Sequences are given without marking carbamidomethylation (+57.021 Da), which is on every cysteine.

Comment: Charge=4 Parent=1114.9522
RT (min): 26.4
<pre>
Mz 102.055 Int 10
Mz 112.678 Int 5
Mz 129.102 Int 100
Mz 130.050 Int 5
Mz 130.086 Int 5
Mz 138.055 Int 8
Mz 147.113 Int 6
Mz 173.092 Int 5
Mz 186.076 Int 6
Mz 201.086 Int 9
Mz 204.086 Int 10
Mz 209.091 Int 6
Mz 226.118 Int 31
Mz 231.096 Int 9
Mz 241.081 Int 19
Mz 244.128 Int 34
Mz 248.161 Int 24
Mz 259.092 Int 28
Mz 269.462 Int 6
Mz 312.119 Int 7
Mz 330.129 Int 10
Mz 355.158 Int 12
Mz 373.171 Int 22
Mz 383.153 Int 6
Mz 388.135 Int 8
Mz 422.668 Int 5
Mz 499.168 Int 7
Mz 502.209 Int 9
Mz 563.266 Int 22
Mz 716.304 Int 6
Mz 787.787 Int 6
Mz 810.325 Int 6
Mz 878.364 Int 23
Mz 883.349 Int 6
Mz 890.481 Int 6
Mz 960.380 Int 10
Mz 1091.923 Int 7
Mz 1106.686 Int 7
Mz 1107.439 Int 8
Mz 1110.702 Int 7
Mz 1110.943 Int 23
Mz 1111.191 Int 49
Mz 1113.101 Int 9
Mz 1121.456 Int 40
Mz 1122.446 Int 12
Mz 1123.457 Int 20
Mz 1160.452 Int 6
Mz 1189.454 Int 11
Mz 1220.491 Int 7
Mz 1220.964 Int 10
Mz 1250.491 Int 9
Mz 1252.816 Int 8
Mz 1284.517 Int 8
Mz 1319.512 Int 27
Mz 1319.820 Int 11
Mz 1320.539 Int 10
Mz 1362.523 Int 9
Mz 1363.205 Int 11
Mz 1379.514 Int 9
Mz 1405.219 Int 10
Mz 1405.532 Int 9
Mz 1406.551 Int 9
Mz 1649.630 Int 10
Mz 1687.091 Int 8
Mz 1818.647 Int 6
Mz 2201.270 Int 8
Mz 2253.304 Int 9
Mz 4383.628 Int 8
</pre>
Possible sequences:
1. DKEEAEEEEAAEEEEAAKEESEEAKEEEEGGEGEEGEETK, 0.90
Modifications: none
Formula: C176H270N44O91
Theoretical neutral mass: 4455.7852 Da
Precursor error: -1.2 ppm
Explained intensity: 52%
Source protein: Neurofilament light polypeptide (NEFL, P07196)
Protein positions: 482-521
Species: Homo sapiens
Precursor neutral mass: 4455.780 Da
Residues whose order the peaks leave open: D1-K2, A5-E8, A11-A17, E20-A24, K25-E28, G30-E32, G33-E35, G36-E38
Peaks accounted for: imm(E) 102.055, y1-H2O 129.102, y1-NH3 130.086, y1 147.113, b2-H2O 226.118, b2 244.128, y2 248.161, int EEA-H2O 312.119, int EEA 330.129, b3-H2O 355.158, b3 373.171, int EEE 388.135, b4 502.209, y5 563.266, b19+++ 716.304, y15-H2O++ 810.325, y8 878.364, y16++ 883.349, b8 960.380, prec-NH3++++ 1110.702, y11 1121.456, y31+++ 1123.457, b10 1160.452, y22++ 1220.491, y12 1250.491, y23++ 1284.517, y13-NH3 1362.523, y38+++ 1405.219

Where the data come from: The biological material was derived from Homo sapiens. Recorded for this sample: run type: fraction series; material: post-mortem brain tissue; clinical group: dementia; fraction: ERLIC fraction 21. Digest: trypsin. Tandem mass spectra were obtained by HCD.